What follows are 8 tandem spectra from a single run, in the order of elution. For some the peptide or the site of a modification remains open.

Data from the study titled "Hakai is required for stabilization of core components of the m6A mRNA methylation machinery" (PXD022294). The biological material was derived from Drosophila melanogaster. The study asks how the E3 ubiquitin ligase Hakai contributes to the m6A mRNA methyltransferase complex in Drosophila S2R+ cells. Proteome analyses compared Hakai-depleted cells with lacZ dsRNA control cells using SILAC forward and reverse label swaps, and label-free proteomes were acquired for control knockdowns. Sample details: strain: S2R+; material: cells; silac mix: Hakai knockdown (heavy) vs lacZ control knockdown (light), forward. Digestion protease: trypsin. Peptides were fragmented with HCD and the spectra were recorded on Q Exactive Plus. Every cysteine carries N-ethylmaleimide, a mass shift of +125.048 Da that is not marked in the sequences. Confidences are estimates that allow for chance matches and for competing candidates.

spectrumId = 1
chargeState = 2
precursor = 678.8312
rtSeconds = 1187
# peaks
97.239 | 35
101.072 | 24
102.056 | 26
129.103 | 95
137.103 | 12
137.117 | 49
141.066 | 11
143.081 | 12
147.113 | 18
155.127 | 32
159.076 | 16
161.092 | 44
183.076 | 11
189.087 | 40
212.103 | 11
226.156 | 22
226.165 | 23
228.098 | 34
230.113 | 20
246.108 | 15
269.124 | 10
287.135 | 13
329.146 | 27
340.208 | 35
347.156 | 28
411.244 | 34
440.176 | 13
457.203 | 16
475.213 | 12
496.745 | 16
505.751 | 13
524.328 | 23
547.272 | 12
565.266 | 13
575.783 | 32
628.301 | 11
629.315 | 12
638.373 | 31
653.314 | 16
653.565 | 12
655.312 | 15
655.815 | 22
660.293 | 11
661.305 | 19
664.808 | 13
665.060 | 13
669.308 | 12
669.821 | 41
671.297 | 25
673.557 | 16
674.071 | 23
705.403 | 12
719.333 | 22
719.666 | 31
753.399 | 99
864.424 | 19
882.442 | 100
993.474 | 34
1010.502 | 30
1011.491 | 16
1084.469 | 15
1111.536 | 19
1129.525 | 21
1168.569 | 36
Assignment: TSGTQEDNLANAK(+8.01) 0.99
Theoretical neutral mass: 1355.6408 Da; Explained intensity: 65%; Neutral mass: 1355.648 Da
Peak labels: 101.072 = immonium Q; 102.056 = immonium E; 137.117 = y1-18; 141.066 = int(GT-18); 155.127 = y1; 159.076 = int(GT); 161.092 = a2; 189.087 = b2; 212.103 = int(TQ-18); 226.165 = y2; 228.098 = b3-18; 230.113 = int(TQ); 246.108 = b3; 269.124 = int(GTQ-18); 287.135 = int(GTQ); 329.146 = b4-18; 340.208 = y3; 347.156 = b4; 411.244 = y4; 457.203 = b5-18; 475.213 = b5; 496.745 = y9-18^2; 505.751 = y9^2; 524.328 = y5; 547.272 = y10-18^2; 575.783 = y11-18^2; 628.301 = y12^2; 638.373 = y6; 669.821 = precursor-18^2; 753.399 = y7; 864.424 = y8-18; 882.442 = y8; 993.474 = y9-17; 1010.502 = y9; 1111.536 = y10; 1168.569 = y11

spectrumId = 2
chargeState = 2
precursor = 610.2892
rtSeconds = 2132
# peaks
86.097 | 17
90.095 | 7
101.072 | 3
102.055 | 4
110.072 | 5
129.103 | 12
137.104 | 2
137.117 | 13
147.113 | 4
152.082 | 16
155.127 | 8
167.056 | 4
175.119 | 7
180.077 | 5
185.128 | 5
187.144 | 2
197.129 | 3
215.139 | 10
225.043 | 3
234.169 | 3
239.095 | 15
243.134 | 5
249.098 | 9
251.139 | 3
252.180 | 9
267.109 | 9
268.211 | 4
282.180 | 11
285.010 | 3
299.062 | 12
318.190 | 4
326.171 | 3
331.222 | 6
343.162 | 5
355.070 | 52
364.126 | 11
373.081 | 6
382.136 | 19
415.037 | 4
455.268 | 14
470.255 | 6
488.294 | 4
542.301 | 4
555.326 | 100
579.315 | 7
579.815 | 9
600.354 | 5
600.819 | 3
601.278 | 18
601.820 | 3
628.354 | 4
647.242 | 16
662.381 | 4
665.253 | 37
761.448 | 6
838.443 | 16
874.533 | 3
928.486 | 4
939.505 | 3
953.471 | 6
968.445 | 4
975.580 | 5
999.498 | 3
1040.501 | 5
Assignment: (+42.01)-HSDPADPPSVR 0.85
Theoretical neutral mass: 1218.5629 Da; Explained intensity: 46%; Protein match: Lysosomal Pro-X carboxypeptidase (38C.55, Q9VIM0); Protein positions: 448-458; Protein's organism: Drosophila melanogaster; Neutral mass: 1218.564 Da
Peak labels: 110.072 = immonium H; 152.082 = a1; 175.119 = y1; 180.077 = b1; 249.098 = b2-18; 267.109 = b2; 364.126 = b3-18; 382.136 = b3; 555.326 = y5; 601.278 = precursor-18^2; 647.242 = b6-18; 665.253 = b6; 838.443 = y8; 953.471 = y9; 1040.501 = y10

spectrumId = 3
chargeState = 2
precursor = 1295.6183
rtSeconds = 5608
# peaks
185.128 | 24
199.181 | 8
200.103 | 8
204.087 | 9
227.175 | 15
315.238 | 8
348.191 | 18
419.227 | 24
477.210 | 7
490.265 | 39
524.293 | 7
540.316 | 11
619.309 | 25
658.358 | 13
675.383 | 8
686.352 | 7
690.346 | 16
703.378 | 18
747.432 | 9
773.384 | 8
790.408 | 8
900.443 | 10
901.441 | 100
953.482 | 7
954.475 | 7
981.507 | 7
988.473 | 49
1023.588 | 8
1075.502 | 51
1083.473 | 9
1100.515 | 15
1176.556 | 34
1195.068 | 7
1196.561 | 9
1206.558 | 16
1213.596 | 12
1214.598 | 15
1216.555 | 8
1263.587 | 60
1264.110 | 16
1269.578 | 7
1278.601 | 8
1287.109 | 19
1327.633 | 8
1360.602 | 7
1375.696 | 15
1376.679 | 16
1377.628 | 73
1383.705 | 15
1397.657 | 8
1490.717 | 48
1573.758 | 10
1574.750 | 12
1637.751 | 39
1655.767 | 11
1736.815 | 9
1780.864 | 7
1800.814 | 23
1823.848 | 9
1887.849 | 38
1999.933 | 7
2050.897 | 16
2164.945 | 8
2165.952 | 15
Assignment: LLAQNYSYM(+15.99)LNSTSSPNAEAAYR(+10.01) 0.99
Theoretical neutral mass: 2589.2045 Da; Explained intensity: 81%; Protein match: Signal transducer and transcription activator (Stat92E, Q24151); Protein positions: 213-235; Protein's organism: Drosophila melanogaster; Neutral mass: 2589.222 Da
Peak labels: 185.128 = y1; 199.181 = a2; 200.103 = int(AQ); 227.175 = b2; 348.191 = y2; 419.227 = y3; 477.210 = int(AQNY); 490.265 = y4; 540.316 = b5; 619.309 = y5; 675.383 = a6; 686.352 = b6-17; 690.346 = y6; 703.378 = b6; 773.384 = b7-17; 790.408 = b7; 901.441 = y8; 953.482 = b8; 988.473 = y9; 1075.502 = y10; 1083.473 = b9-17; 1100.515 = b9; 1176.556 = y11; 1196.561 = b10-17; 1213.596 = b10; 1214.598 = b10 13C; 1263.587 = y12; 1287.109 = precursor-17^2; 1327.633 = b11; 1360.602 = y13-17; 1377.628 = y13; 1490.717 = y14; 1573.758 = y15-64; 1574.750 = y15-64 13C; 1637.751 = y15; 1736.815 = y16-64; 1800.814 = y16; 1823.848 = y17-64; 1887.849 = y17; 2050.897 = y18; 2164.945 = y19; 2165.952 = y19 13C

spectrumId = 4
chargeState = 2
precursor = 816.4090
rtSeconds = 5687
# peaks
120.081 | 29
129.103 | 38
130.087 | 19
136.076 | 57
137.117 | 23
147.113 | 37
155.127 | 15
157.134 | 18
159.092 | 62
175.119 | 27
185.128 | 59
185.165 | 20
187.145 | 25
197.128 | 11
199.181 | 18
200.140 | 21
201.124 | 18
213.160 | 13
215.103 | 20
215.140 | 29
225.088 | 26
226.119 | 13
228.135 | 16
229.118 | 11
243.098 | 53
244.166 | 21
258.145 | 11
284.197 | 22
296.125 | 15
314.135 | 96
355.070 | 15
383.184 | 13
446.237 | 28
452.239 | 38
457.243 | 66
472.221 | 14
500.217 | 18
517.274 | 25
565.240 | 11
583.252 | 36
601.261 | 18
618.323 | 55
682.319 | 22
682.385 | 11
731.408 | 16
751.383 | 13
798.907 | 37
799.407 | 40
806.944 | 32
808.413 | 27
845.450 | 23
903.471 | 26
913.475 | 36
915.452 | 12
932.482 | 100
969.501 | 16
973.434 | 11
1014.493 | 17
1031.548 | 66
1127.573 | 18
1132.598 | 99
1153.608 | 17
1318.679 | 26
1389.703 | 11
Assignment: (+42.01)-EAAWTVSNITAGNQK 0.80
Neutral mass: 1630.803 Da
Peak labels: 129.103 = y1-18; 130.087 = y1-17; 147.113 = y1; 159.092 = immonium W; 187.145 = int(IT-28); 197.128 = int(IT-18); 200.140 = int(NI-28); 201.124 = int(TV); 215.103 = a2; 215.140 = int(IT); 225.088 = b2-18; 228.135 = int(NI); 243.098 = b2; 258.145 = y2-17; 296.125 = b3-18; 314.135 = b3; 446.237 = y4; 472.221 = a4; 500.217 = b4; 517.274 = y5; 583.252 = b5-18; 601.261 = b5; 618.323 = y6; 682.319 = b6-18; 731.408 = y7; 845.450 = y8; 915.452 = y9-17; 932.482 = y9; 1014.493 = b9; 1031.548 = y10; 1132.598 = y11; 1318.679 = y12; 1389.703 = y13

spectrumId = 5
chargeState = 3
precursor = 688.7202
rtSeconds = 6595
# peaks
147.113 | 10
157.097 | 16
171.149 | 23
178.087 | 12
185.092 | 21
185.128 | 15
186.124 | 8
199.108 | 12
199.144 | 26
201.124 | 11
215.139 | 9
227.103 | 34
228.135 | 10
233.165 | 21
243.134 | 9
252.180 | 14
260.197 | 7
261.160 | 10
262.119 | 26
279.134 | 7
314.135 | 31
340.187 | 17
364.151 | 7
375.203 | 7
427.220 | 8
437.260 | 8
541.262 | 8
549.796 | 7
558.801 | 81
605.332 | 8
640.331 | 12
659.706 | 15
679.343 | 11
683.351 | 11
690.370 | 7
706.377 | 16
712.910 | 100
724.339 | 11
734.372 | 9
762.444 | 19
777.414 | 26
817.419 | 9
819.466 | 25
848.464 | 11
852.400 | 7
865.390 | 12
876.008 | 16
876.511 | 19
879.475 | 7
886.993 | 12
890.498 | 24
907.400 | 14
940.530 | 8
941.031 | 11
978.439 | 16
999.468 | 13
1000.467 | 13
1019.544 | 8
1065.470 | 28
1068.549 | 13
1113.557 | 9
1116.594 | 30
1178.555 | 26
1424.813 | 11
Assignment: SPELNVPGNAGLKDQ(+0.98)VLALK 0.40 or SPELNVPGN(+0.98)AGLKDQVLALK 0.40
Protein match: Carboxylic ester hydrolase (alpha-Est7, Q9VIB5); Protein positions: 177-196; Protein's organism: Drosophila melanogaster; Neutral mass: 2063.139 Da
Peak labels for the first candidate: 147.113 = y1; 157.097 = a2; 185.092 = b2; 260.197 = y2; 314.135 = b3; 340.187 = int(PEL); 427.220 = b4; 541.262 = b5; 640.331 = b6; 659.706 = y19^3; 712.910 = y14^2; 762.444 = y15^2; 819.466 = y16^2; 876.008 = y17^2; 876.511 = y17^2 13C; 940.530 = y18^2; 941.031 = y18^2 13C; 1424.813 = y14

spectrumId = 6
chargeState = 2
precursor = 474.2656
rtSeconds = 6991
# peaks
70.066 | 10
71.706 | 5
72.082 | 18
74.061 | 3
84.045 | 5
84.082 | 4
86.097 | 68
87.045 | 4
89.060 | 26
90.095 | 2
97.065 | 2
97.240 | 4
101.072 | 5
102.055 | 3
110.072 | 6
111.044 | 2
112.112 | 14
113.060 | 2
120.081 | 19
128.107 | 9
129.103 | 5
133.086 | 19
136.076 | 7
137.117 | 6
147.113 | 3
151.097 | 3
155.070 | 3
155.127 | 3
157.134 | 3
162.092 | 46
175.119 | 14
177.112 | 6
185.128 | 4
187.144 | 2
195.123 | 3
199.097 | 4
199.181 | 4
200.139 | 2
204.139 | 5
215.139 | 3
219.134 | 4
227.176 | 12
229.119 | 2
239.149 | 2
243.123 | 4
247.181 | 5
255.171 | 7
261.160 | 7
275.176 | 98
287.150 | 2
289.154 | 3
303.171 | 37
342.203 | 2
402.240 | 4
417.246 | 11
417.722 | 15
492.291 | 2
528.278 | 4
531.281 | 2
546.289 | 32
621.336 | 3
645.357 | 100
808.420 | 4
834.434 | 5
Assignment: (+26.02)-IYVEIER 0.60
Neutral mass: 946.517 Da
Peak labels: 72.082 = immonium V; 84.045 = immonium E-18; 86.097 = immonium L/I; 102.055 = immonium E; 112.112 = a1; 136.076 = immonium Y; 175.119 = y1; 229.119 = int(VE); 275.176 = a2; 303.171 = b2; 342.203 = int(VEI); 402.240 = b3; 417.246 = y3; 528.278 = y4-18; 531.281 = b4; 546.289 = y4; 645.357 = y5; 808.420 = y6

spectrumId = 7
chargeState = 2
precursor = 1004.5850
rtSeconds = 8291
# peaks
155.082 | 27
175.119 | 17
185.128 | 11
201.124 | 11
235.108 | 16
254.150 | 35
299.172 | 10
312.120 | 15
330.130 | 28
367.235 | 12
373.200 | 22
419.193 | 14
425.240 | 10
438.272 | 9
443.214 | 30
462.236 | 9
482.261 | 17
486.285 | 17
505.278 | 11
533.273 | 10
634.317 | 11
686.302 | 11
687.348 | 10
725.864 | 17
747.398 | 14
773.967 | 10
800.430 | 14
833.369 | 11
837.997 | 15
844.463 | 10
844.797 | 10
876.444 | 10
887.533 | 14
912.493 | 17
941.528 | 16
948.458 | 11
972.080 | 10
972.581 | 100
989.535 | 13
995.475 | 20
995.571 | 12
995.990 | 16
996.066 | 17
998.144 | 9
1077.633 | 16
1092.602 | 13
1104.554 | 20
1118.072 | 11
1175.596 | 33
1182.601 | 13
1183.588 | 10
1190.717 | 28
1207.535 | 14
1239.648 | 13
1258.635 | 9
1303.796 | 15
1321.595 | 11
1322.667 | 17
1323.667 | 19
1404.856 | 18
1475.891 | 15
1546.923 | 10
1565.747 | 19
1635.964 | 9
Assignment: YAVGAAATILK(+8.01)VDQIIM(+15.99)AK(+8.01) 0.99
Theoretical neutral mass: 2007.1409 Da; Explained intensity: 40%; Protein match: T-complex protein 1 subunit theta (CCT8, Q7K3J0); Protein positions: 511-529; Protein's organism: Drosophila melanogaster; Neutral mass: 2007.155 Da
Peak labels: 235.108 = b2; 299.172 = int(AVGA); 373.200 = y3; 462.236 = b5; 486.285 = y4; 505.278 = a6; 533.273 = b6; 687.348 = b8-18; 773.967 = y14^2; 800.430 = b9-18; 837.997 = y16^2; 887.533 = y17^2; 941.528 = y8; 972.581 = precursor-64^2; 995.571 = precursor-18^2; 996.066 = precursor-17^2; 1077.633 = y9; 1190.717 = y10; 1303.796 = y11; 1404.856 = y12; 1475.891 = y13; 1546.923 = y14; 1635.964 = b16

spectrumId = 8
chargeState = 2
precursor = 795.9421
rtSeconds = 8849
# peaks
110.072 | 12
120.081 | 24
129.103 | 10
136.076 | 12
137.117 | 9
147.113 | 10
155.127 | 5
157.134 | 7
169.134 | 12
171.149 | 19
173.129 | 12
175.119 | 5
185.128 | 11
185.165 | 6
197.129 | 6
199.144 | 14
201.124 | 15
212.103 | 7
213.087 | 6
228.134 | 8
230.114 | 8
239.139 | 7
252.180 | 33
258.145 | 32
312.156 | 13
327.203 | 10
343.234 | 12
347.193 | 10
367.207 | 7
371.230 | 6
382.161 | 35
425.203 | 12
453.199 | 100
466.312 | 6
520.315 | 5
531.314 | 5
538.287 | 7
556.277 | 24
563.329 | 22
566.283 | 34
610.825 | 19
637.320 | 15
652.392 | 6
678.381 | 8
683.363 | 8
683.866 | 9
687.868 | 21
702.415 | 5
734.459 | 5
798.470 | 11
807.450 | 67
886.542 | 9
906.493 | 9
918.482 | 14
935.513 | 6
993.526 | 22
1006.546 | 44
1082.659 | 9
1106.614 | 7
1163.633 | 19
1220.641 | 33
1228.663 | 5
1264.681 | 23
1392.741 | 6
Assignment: VVQTGLSN(+0.98)LFALAEK 0.95
Theoretical neutral mass: 1589.8665 Da; Explained intensity: 25%; Protein match: Importin subunit alpha (Pen, P52295); Protein positions: 429-443; Protein's organism: Drosophila melanogaster; Neutral mass: 1589.870 Da
Peak labels: 120.081 = immonium F; 129.103 = y1-18; 147.113 = y1; 171.149 = a2; 199.144 = b2; 258.145 = y2-18; 327.203 = b3; 347.193 = y3; 531.314 = y5; 678.381 = y6; 687.868 = y13-18^2; 906.493 = y8; 993.526 = y9; 1106.614 = y10; 1163.633 = y11; 1264.681 = y12; 1392.741 = y13